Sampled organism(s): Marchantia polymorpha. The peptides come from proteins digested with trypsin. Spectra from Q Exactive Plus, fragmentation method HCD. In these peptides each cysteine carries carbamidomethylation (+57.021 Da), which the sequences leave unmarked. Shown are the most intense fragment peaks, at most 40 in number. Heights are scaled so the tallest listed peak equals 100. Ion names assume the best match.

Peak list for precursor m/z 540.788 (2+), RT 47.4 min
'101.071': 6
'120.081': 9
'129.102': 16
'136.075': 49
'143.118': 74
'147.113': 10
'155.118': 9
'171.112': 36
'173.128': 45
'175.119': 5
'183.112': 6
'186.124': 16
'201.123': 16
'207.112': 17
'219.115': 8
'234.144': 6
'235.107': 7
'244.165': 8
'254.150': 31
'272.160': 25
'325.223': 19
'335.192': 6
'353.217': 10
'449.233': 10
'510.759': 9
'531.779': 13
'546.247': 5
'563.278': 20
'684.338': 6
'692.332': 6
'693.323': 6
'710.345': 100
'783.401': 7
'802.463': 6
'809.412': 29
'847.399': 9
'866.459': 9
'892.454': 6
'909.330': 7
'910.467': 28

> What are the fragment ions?
imm F = 120.081 | y1-H2O = 129.102 | a2 = 143.118 | y1 = 147.113 | b2 = 171.112 | internal-TV-CO = 173.128 | internal-TV-H2O = 183.112 | internal-TV = 201.123 | y2 = 234.144 | a3 = 244.165 | b3-H2O = 254.150 | b3 = 272.160 | y3 = 335.192 | b4-H2O = 353.217 | y4 = 449.233 | parent-H2O(2+) = 531.779 | y5-NH3 = 546.247 | y5 = 563.278 | y6-H2O = 692.332 | y6-NH3 = 693.323 | y6 = 710.345 | y7 = 809.412 | y8-H2O = 892.454 | y8 = 910.467

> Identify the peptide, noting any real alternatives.
GLTVFNNTSK
Reliability: 99%
Could also be: none found

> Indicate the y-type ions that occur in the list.
y1, y2, y3, y4, y5, y6, y7 and y8.